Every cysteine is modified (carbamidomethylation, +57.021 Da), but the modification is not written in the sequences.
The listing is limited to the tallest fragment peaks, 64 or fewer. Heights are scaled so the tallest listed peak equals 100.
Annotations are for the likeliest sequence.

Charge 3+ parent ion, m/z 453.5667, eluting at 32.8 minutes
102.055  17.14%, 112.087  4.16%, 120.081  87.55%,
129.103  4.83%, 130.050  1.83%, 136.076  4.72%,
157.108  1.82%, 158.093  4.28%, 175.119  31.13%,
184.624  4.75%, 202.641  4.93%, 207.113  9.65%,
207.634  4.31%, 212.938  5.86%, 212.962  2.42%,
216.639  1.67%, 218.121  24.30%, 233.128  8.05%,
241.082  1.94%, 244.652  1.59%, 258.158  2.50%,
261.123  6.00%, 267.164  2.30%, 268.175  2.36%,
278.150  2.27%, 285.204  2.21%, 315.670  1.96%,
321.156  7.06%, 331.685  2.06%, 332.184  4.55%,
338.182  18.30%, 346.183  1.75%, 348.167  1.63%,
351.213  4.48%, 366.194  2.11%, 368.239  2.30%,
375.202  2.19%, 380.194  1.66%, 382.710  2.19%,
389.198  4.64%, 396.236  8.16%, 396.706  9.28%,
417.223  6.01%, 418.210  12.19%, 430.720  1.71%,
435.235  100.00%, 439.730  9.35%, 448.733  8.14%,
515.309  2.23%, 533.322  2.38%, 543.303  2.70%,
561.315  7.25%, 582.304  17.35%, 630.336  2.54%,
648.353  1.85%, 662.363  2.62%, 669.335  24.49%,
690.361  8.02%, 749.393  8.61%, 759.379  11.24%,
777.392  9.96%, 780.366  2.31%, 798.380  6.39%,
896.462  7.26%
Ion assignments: E immonium = 102.055, R-17 immonium = 112.087, F immonium = 120.081, Y immonium = 136.076, y1-18 = 157.108, y1-17 = 158.093, y1 = 175.119, b3-18(2+) = 207.634, b3(2+) = 216.639, y3(2+) = 218.121, int(PY-28) = 233.128, int(PY) = 261.123, b2-17 = 268.175, b2 = 285.204, y2-17 = 321.156, y2 = 338.182, b6-18(2+) = 380.194, b6(2+) = 389.198, y3-18 = 417.223, y3-17 = 418.210, y3 = 435.235, a4 = 533.322, b4-18 = 543.303, b4 = 561.315, y4 = 582.304, a5 = 662.363, y5 = 669.335, b5 = 690.361, a6 = 749.393, b6-18 = 759.379, b6 = 777.392, y6-18 = 780.366, y6 = 798.380
ID: RKFEESFPYR, probability 99%
Mods: none
Elemental formula: C63H91N17O17
Theoretical neutral mass: 1357.6779 Da
Mass error: +0.3 ppm
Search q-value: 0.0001

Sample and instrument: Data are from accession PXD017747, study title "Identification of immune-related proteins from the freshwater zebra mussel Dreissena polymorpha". The sample material stems from Dreissena polymorpha. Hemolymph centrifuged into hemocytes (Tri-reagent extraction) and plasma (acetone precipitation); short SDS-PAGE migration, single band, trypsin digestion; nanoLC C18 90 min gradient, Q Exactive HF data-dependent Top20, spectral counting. Proteins were proteolysed with trypsin. Which instrument? Q Exactive HF.